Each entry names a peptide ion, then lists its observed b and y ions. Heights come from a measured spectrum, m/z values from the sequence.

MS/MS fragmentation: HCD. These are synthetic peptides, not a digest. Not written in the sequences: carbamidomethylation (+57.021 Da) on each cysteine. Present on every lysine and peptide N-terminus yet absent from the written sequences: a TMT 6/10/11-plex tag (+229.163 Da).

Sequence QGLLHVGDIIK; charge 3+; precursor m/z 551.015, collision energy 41
358.229	7	b1
359.239	1	y4(2+)
376.276	36	y1
389.742	18	b5(2+)
415.250	21	b2
439.276	2	b6(2+)
467.787	2	b7(2+)
489.360	25	y2
525.301	12	b8(2+)
528.334	75	b3
602.444	18	y3
641.418	100	b4
717.471	6	y4
774.492	30	y5
778.477	6	b5
873.561	11	y6

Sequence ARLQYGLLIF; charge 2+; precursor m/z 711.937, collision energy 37
166.086	6	y1
279.170	8	y2
431.261	2	b5(2+)
457.308	2	b2
459.772	29	b6(2+)
516.314	91	b7(2+)
570.393	2	b3
572.856	100	b8(2+)
629.398	20	b9(2+)
698.451	3	b4
861.514	2	b5
918.536	17	b6
1031.620	44	b7
1144.704	34	b8
1257.788	2	b9

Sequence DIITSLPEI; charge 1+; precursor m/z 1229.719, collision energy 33
345.197	33	b1
358.197	17	y3
458.281	51	b2
571.365	53	b3
672.413	41	b4
759.445	100	b5
872.529	56	b6
1098.624	9	b8

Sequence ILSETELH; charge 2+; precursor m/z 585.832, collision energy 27
156.077	100	y1
269.161	31	y2
343.254	6	b1
398.203	2	y3
456.338	3	b2
499.251	4	y4
543.370	2	b3
672.413	10	b4
715.326	1	y6
773.461	8	b5
828.410	4	y7
902.503	57	b6
1015.587	72	b7

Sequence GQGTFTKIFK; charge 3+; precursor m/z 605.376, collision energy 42
287.192	56	b1
376.276	100	y1
415.250	41	b2
472.272	24	b3
497.347	12	y4(2+)
523.344	100	y2
547.871	15	y5(2+)
573.319	31	b4
589.850	46	b7(2+)
621.405	13	y6(2+)
636.428	44	y3
646.392	20	b8(2+)
671.929	5	y7(2+)
700.439	13	y8(2+)
719.927	11	b9(2+)
720.388	24	b5
764.469	8	y9(2+)
993.686	4	y4
1094.734	4	y5
1178.693	2	b7
1399.871	2	y8

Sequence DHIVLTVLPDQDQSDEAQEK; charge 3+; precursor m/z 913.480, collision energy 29
298.174	50	b3(2+)
345.197	14	b1
347.708	93	b4(2+)
376.276	100	y1
404.250	57	b5(2+)
454.774	75	b6(2+)
482.256	64	b2
504.308	21	b7(2+)
505.318	68	y2
560.850	7	b8(2+)
595.340	82	b3
633.377	61	y3
694.409	82	b4
704.414	79	y4
807.493	57	b5
809.873	54	y12(2+)
833.457	57	y5
852.462	7	b13(2+)
866.415	11	y13(2+)
908.540	57	b6
948.484	39	y6
1007.609	71	b7
1035.516	75	y7
1120.693	96	b8
1163.574	36	y8
1278.601	25	y9
1332.772	11	b10
1521.687	14	y11
1618.739	96	y12
1731.823	7	y13

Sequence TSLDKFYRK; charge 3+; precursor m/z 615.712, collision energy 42
266.692	3	y2(2+)
331.218	28	b1
348.224	2	y3(2+)
376.276	78	y1
418.250	24	b2
421.758	23	y4(2+)
502.313	8	b5(2+)
531.334	11	b3
532.377	3	y2
575.847	7	b6(2+)
600.387	100	y5(2+)
646.361	84	b4
657.379	10	b7(2+)
657.900	12	y6(2+)
695.440	3	y3
735.429	10	b8(2+)
757.958	16	y8(2+)
842.509	12	y4
1313.751	6	b7

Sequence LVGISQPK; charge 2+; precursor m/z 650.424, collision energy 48
343.254	100	b1
376.276	23	y1
442.323	32	b2
473.328	76	y2
499.344	52	b3
601.387	2	y3
612.428	14	b4
688.419	6	y4
699.460	10	b5
801.503	1	y5
827.519	3	b6
858.525	2	y6
957.593	1	y7

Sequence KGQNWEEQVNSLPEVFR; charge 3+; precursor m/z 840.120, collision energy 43
175.119	79	y1
294.218	9	b1(2+)
322.187	21	y2
322.728	9	b2(2+)
324.179	5	y5(2+)
386.758	43	b3(2+)
421.256	60	y3
443.779	100	b4(2+)
536.819	40	b5(2+)
550.298	7	y4
587.428	15	b1
601.340	88	b6(2+)
644.450	9	b2
647.351	81	y5
665.861	65	b7(2+)
729.891	54	b8(2+)
760.435	15	y6
772.508	11	b3
779.425	7	b9(2+)
836.446	7	b10(2+)
847.467	21	y7
886.551	33	b4
961.510	36	y8
1060.579	20	y9
1072.630	5	b5
1172.620	8	b16(2+)
1188.637	10	y10
1201.673	7	b6
1317.680	9	y11
1330.716	6	b7
1446.722	5	y12
1458.774	2	b8

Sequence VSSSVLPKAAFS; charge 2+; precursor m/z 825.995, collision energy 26
329.239	40	b1
416.271	12	b2
503.303	7	b3
590.335	9	b4
628.903	23	b8(2+)
664.421	37	b9(2+)
689.403	24	b5
699.940	65	b10(2+)
773.474	100	b11(2+)
802.487	57	b6
849.503	62	y6
962.587	14	y7
1061.656	2	y8
1148.688	4	y9
1235.720	5	y10
1322.752	14	y11